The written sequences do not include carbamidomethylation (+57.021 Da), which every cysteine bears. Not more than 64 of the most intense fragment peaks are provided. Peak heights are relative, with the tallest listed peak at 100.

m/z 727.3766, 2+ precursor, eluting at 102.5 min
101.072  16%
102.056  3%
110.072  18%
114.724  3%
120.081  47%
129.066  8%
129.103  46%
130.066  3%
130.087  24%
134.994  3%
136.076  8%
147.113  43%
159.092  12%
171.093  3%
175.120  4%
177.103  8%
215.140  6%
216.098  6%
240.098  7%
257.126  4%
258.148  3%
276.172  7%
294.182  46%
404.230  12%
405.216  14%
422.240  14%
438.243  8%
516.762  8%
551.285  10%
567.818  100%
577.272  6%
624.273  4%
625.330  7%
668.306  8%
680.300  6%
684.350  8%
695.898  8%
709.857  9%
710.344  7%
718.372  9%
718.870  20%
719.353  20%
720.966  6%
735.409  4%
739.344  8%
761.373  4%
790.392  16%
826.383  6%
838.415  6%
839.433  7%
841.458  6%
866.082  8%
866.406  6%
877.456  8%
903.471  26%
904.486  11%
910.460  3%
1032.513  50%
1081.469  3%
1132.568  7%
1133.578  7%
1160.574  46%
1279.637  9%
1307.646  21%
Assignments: 147.11 -> y1; 294.18 -> y2; 422.24 -> y3; 551.29 -> y4; 735.41 -> y6; 567.82 -> y10^2+; 625.33 -> y11^2+; 577.27 -> b5; 719.35 -> b7; 790.39 -> b8; 903.47 -> b9; 1032.51 -> b10; 516.76 -> b10^2+; 1160.57 -> b11; 1307.65 -> b12; 129.10 -> y1-H2O; 130.09 -> y1-NH3; 276.17 -> y2-H2O; 404.23 -> y3-H2O; 405.22 -> y3-NH3; 177.10 -> a2; 718.37 -> precursor-H2O^2+; 718.87 -> precursor-NH3^2+; 101.07 -> Q immonium; 102.06 -> E immonium; 120.08 -> F immonium
Putative IDs:
- GFDTRAAALEQFK - 0.99
Error: +1.7 ppm
Intensity explained: 71%
Cleavages seen: 9 of 12
Protein's organism: Mus musculus
Residues whose order the peaks leave open: G1-F2, T4-R5

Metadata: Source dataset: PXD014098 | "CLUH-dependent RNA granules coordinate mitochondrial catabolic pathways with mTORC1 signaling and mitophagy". Origin (species): Mus musculus. Experimental condition: material: primary hepatocytes; genotype: liver-specific Cluh knockout. Digested with trypsin. The spectra come from Q Exactive, and fragmentation was by HCD.